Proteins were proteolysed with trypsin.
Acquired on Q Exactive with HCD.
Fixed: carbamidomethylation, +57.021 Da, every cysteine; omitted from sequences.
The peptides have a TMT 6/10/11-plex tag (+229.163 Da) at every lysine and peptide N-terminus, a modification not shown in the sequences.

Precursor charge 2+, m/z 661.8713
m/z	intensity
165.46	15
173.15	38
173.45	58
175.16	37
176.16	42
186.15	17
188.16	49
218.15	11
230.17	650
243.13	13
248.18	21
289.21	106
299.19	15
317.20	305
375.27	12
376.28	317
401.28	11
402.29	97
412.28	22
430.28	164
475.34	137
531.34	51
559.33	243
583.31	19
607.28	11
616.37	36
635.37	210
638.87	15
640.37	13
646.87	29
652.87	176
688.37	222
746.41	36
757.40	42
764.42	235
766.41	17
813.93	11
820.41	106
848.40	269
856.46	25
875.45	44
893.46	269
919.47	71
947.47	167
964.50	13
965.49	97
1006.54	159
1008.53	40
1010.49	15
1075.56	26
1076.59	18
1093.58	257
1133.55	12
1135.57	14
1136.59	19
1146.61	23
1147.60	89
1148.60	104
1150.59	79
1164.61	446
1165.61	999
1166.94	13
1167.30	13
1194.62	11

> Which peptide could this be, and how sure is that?
SIEECVK (99%)

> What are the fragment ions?
230.17 intact tag; 243.13 internal-IE; 289.21 a1; 317.20 b1; 376.28 y1; 402.29 a2; 412.28 b2-18; 430.28 b2; 475.34 y2; 531.34 a3; 559.33 b3; 635.37 y3; 652.87 precursor-18^2; 688.37 b4; 746.41 y4-18; 764.42 y4; 820.41 a5; 848.40 b5; 875.45 y5-18; 893.46 y5; 919.47 a6; 947.47 b6; 1006.54 y6

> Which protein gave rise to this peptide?
Adenosine kinase 2 (ADK2, Q9LZG0), residues 315 to 321; number of other genes with the same peptide: 3.